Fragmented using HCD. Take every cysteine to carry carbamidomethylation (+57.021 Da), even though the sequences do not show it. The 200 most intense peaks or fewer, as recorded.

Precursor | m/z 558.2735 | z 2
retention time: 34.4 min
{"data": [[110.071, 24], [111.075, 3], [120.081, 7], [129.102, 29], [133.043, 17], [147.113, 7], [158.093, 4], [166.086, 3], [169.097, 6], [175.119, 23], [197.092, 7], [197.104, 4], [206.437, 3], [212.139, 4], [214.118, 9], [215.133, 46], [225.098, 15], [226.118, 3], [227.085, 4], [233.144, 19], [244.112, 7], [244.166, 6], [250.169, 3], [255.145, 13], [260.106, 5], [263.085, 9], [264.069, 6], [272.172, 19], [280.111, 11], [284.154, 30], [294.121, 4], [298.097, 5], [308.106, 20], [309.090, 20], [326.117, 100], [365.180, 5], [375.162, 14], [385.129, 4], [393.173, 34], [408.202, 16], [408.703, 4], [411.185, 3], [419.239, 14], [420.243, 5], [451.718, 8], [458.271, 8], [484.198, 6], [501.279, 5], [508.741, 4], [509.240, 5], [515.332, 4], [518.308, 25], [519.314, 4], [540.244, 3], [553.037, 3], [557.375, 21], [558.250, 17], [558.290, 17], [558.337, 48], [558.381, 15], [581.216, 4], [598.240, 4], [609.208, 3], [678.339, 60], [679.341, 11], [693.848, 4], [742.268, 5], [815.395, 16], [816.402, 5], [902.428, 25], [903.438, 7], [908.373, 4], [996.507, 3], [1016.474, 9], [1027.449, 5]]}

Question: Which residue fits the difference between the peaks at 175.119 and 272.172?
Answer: Gap of 97.053 observed, consistent with residue mass 97.053 for proline (P).

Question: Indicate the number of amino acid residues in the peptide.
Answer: Number of residues: 9.

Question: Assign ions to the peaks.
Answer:
* 175.12 = y1 +R
* 272.17 = y2 +P
* 419.24 = y3 +F
* 518.31 = y4 +V
* 678.34 = y5 +C
* 815.40 = y6 +H
* 408.20 = y6^2+
* 902.43 = y7 +S
* 451.72 = y7^2+
* 1016.47 = y8 +N
* 508.74 = y8^2+
* 214.12 = b2 +VN
* 598.24 = b5 +SHC
* 158.09 = y1-NH3
* 255.15 = y2-NH3
* 501.28 = y4-NH3
* 197.09 = b2-NH3
* 581.22 = b5-NH3
* 385.13 = int(SHC)
* 484.20 = int(SHCV)
* 110.07 = Imm-H
* 120.08 = Imm-F
* 133.04 = Imm-C(cam)
* 111.08 = Imm-H isotope
* 408.70 = y6^2+ isotope
* 420.24 = y3 isotope
* 519.31 = y4 isotope
* 679.34 = y5 isotope
* 816.40 = y6 isotope
* 903.44 = y7 isotope

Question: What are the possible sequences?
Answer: VNSHCVFPR 99%

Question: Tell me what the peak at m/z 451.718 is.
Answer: The peak at m/z 451.718 is the ion y7^2+, which here means the last 7 residues (SHCVFPR), charge 2+.